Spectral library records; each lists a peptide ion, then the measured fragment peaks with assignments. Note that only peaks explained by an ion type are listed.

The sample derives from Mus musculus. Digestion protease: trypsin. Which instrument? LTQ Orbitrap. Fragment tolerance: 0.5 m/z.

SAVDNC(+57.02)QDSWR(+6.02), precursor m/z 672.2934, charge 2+
[258.2, 65] = b3
[367.2, 195] = y2
[373.1, 58] = b4
[454.2, 273] = y3
[486.2, 64] = y7++
[487.3, 103] = b5
[569.3, 265] = y4
[593.1, 999] = y9++
[630.3, 132] = b6-NH3
[647.2, 58] = b6
[697.3, 255] = y5
[758.2, 87] = b7-NH3
[857.5, 286] = y6
[890.3, 153] = b8
[971.4, 377] = y7
[1069.3, 97] = y8-NH3
[1086.4, 524] = y8
[1146.3, 49] = b10-NH3
[1185.5, 46] = y9
Estimated probability: 99%

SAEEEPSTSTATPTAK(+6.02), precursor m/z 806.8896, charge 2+
[399.1, 54] = b4-H2O
[417.1, 26] = b4
[422.3, 180] = y4
[523.3, 96] = y5
[528.2, 60] = b5-H2O
[546.2, 226] = b5
[594.4, 24] = y6
[695.3, 68] = y7
[782.2, 117] = y8
[797.5, 128] = precursor-H2O++
[831.2, 34] = b8
[883.4, 33] = y9
[918.3, 44] = b9
[970.4, 30] = y10
[1019.4, 33] = b10
[1049.5, 52] = y11-H2O
[1067.5, 999] = y11
[1072.3, 49] = b11-H2O
[1090.2, 92] = b11
[1173.3, 113] = b12-H2O
[1191.3, 244] = b12
[1192.3, 19] = b12 13C
[1196.5, 101] = y12
Estimated probability: 99%

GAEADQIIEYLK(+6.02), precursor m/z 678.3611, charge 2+
[266.3, 80] = y2
[426.0, 63] = b5-H2O
[429.4, 264] = y3
[444.3, 162] = b5
[555.4, 70] = b6-NH3
[558.5, 639] = y4
[572.4, 52] = b6
[614.4, 99] = y10++
[667.3, 152] = b7-H2O
[669.5, 400] = precursor-H2O++
[671.4, 232] = y5
[780.5, 98] = b8-H2O
[784.6, 180] = y6
[798.4, 580] = b8
[912.7, 232] = y7
[927.5, 373] = b9
[1027.7, 424] = y8
[1090.5, 296] = b10
[1098.6, 206] = y9
[1203.5, 999] = b11
[1204.5, 131] = b11 13C
Estimated probability: 99%